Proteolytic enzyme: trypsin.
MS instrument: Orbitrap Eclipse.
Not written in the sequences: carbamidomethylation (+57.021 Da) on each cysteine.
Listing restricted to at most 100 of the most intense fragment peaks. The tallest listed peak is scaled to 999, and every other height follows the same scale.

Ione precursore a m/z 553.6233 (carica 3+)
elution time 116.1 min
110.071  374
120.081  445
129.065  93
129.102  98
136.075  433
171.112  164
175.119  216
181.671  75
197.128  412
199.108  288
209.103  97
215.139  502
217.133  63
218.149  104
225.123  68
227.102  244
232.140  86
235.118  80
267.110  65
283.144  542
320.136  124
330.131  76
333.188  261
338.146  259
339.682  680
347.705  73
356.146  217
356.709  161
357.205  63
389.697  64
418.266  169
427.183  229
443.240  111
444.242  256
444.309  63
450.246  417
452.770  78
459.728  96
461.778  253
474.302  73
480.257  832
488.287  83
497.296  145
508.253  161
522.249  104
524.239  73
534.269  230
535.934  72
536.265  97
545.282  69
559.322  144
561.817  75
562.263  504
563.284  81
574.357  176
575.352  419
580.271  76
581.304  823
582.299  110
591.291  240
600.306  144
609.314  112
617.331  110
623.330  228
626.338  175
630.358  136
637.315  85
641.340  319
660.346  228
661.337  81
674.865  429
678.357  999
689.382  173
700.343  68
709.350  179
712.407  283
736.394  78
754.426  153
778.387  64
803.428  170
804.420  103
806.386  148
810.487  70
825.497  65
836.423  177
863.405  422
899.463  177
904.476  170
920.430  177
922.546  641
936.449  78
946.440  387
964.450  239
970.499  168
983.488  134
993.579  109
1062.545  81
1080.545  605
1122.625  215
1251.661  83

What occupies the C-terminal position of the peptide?
Arginine (R).

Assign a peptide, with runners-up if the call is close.
1) FYPEEAPIHTVTVR (prob. 0.99)

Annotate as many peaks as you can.
922.546 is y_8; 283.144 is a_2; 120.081 is immonium F; 136.075 is immonium Y; 674.865 is y_12++; 575.352 is y_5; 450.246 is y_12+++; 110.071 is immonium H; 712.407 is y_6; 461.778 is y_8++; 427.183 is internal PEEA; 356.146 is internal PEE; 175.119 is y_1; 1122.625 is y_10; 626.338 is y_11++; 356.709 is y_6++; 497.296 is y_9++; 617.331 is y_11-H2O++; 993.579 is y_9; 637.315 is internal PEEAPI; 1251.661 is y_11; 488.287 is y_9-H2O++; 452.770 is y_8-H2O++; 330.131 is internal EEA; 561.817 is y_10++; 474.302 is y_4; 524.239 is internal PEEAP; 347.705 is y_6-H2O++; 825.497 is y_7
Another precursor seems to contribute: EIAEHPFGTPTFTGR (3+, m/z 553.94): 232.140 is y_2; 333.188 is y_3; 480.257 is y_4; 580.271 is b_5; 581.304 is y_5; 678.357 is y_6; 836.423 is y_8; 983.488 is y_9; 1080.545 is y_10